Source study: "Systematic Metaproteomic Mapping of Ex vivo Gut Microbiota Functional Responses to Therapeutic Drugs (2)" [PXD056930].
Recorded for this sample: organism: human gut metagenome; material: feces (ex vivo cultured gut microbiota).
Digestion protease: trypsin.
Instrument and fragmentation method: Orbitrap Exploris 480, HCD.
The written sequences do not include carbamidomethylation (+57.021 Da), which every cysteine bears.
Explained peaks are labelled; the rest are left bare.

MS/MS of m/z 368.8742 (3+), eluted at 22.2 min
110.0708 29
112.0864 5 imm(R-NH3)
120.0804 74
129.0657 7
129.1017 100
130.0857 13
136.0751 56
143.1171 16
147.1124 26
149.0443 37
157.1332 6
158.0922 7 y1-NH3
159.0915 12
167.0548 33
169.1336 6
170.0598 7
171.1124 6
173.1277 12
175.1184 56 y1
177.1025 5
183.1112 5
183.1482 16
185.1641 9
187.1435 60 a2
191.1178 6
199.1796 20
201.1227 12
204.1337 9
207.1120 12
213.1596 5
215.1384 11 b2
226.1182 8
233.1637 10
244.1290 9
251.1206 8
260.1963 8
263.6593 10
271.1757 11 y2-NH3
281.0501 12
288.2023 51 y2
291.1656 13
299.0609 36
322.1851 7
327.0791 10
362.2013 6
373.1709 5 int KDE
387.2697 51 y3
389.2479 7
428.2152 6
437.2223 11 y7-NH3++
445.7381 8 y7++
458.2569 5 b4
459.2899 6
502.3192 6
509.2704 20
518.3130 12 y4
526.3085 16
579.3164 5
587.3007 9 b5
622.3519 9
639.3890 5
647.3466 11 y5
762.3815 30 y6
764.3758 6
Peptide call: TIKDEMVIR
Probability correct: 0.99
Precursor mass error: -0.1 ppm; Share of listed intensity explained: 31%; Measured neutral mass: 1103.601 Da; Residues the ladder does not order: T1-I2